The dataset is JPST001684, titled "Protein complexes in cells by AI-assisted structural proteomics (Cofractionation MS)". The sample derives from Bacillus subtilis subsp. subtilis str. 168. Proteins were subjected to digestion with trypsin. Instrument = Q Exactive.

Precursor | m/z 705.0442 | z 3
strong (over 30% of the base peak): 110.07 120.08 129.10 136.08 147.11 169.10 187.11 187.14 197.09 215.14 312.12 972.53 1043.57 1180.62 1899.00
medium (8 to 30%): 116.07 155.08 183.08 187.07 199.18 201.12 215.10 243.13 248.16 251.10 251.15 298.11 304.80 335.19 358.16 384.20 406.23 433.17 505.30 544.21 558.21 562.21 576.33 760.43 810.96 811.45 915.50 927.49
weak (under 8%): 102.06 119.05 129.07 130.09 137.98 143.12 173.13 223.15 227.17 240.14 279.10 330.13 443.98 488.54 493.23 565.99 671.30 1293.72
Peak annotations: no ion series assigned
Possible identities: not identified
Neutral mass: 2112.111 Da